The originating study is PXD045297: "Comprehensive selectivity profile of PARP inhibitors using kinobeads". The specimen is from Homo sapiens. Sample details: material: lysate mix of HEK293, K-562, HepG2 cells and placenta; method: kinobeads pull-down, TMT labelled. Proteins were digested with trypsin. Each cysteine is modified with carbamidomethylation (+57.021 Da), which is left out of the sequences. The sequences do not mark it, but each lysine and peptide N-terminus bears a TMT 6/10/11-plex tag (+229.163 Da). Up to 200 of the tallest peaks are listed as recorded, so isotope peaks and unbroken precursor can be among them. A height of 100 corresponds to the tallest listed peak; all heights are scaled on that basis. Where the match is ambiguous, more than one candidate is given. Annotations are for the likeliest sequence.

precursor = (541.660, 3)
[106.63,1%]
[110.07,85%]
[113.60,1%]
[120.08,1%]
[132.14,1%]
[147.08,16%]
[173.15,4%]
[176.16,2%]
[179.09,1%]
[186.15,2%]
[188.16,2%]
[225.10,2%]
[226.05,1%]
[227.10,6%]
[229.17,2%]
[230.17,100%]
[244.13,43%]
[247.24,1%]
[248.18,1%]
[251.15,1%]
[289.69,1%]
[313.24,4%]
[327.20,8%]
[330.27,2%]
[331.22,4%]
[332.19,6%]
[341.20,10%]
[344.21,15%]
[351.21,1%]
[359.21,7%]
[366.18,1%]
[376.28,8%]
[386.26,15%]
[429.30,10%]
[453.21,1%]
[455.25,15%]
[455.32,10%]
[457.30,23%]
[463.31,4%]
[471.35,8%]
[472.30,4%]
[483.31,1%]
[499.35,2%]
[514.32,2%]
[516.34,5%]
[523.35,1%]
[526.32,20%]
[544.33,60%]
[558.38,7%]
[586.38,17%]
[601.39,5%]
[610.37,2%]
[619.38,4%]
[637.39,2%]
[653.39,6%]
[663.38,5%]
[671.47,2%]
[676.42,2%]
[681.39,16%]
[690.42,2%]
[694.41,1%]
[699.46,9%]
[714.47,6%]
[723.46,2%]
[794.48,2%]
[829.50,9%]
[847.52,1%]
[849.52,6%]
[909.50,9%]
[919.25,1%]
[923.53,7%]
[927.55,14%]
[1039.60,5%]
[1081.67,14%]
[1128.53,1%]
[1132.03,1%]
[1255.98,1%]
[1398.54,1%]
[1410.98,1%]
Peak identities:
- 147.08: y1 +Q
- 244.13: y2 +P
- 601.39: y3 +K
- 714.47: y4 +L
- 829.50: y5 +D
- 344.21: b1 +N
- 457.30: b2 +I
- 544.33: b3 +S
- 681.39: b4 +H
- 341.20: b4++
- 794.48: b5 +L
- 909.50: b6 +D
- 455.25: b6++
- 690.42: b8++ +LK
- 227.10: y2-NH3
- 526.32: b3-H2O
- 663.38: b4-H2O
- 332.19: b4-H2O++
- 429.30: a2
- 516.34: a3
- 653.39: a4
- 225.10: internal-SH
- 251.15: internal-HL
- 366.18: internal-HLD
- 453.21: internal-SHLD
- 455.32: internal-KP
- 471.35: internal-LK
- 586.38: internal-DLK
- 699.46: internal-LDLK
- 110.07: immonium H
- 230.17: tag ion
Best hit: NISHLDLKPQ (prob. 0.99)
Elemental formula: C67[13C]8H125N17[15N]2O20; Theoretical neutral mass: 1621.9557 Da; Intensity explained: 76%; Cleavages seen: 9 of 9; Organism: Homo sapiens; Peptide ends: one end was not made by the enzyme; Order taken from the database: none